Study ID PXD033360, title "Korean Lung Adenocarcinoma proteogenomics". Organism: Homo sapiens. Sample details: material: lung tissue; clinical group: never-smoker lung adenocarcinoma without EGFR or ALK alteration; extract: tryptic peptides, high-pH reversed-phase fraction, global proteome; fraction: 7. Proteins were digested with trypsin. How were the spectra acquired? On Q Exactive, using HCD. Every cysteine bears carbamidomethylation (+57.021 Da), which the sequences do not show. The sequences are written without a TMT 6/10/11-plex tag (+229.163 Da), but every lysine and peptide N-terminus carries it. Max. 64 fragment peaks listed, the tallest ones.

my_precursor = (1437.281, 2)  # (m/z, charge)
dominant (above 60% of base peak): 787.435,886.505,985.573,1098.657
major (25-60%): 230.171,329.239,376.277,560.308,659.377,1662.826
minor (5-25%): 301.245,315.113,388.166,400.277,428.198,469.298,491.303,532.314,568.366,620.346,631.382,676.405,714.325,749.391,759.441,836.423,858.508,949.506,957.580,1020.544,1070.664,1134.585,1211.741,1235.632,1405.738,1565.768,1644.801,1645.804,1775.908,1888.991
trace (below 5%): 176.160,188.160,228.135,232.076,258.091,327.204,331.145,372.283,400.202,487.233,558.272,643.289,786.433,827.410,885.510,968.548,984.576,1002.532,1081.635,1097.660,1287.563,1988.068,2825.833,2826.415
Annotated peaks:
| m/z | ion |
|---|---|
| 228.14 | internal VQ |
| 230.17 | tag ion |
| 232.08 | internal AC |
| 258.09 | internal PC |
| 301.25 | a1 |
| 315.11 | internal PCG |
| 327.20 | internal VQV |
| 329.24 | b1 |
| 331.15 | internal ACV |
| 372.28 | a2 |
| 376.28 | y1 |
| 388.17 | internal CVQ |
| 400.28 | b2 |
| 428.20 | internal IPCG |
| 487.23 | internal CVQV |
| 491.30 | y2 |
| 532.31 | a3 |
| 560.31 | b3 |
| 620.35 | y3 |
| 631.38 | a4 |
| 643.29 | internal PCGITN |
| 659.38 | b4 |
| 749.39 | y4 |
| 759.44 | a5 |
| 787.44 | b5 |
| 836.42 | y5 |
| 858.51 | a6 |
| 886.51 | b6 |
| 949.51 | y6 |
| 957.58 | a7 |
| 968.55 | b7-NH3 |
| 985.57 | b7 |
| 1002.53 | y7-H2O |
| 1020.54 | y7 |
| 1070.66 | a8 |
| 1081.64 | b8-NH3 |
| 1098.66 | b8 |
| 1134.59 | y8 |
| 1211.74 | b9 |
| 1235.63 | y9 |
| 1405.74 | y11 |
| 1565.77 | y12 |
| 1644.80 | y13-H2O |
| 1645.80 | y13-NH3 |
| 1662.83 | y13 |
| 1775.91 | y14 |
| 1888.99 | y15 |
| 1988.07 | y16 |
Sequence: VACVQVVIIPCGITNALSEEDK
Estimated confidence: 99%
Modified residues: only the fixed ones
Calculated monoisotopic mass: 2872.5444 Da
Matched intensity: 93%
Cleavages seen: 20 of 21
Protein's organism: Homo sapiens
Order not shown by the fragments: G12-I13